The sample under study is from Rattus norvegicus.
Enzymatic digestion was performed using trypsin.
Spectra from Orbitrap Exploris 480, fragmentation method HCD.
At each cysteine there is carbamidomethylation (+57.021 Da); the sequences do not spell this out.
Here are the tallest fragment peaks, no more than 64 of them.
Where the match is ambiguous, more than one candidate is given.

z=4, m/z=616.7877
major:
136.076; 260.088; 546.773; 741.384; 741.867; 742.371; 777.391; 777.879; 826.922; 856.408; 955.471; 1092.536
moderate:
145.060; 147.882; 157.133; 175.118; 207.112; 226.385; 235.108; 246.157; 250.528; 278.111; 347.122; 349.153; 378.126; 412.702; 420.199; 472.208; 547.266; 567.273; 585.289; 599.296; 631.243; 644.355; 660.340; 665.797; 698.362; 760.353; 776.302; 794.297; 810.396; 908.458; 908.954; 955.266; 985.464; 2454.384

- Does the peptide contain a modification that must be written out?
  Yes. Modification list: deamidation on N17.

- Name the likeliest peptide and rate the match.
  SGDSGGSTYVAYNIHVN(deam)GVLHCR 98%

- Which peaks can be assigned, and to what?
  immonium Y: 136.08
b2: 145.06
y1: 175.12
internal-AY-CO: 207.11
internal-AY: 235.11
b3: 260.09
internal-YN: 278.11
b4: 347.12
internal-AYN: 349.15
y7-NH3++: 420.20
y3: 472.21
y9++: 546.77
y4: 585.29
b8-H2O: 631.24
y11++: 660.34
y6: 741.38
y12++: 741.87
y12++ isotope: 742.37
y13++: 777.39
b9-H2O: 794.30
y14++: 826.92
y7: 856.41
y15++: 908.46
y15++ isotope: 908.95
y8: 955.47
y9: 1092.54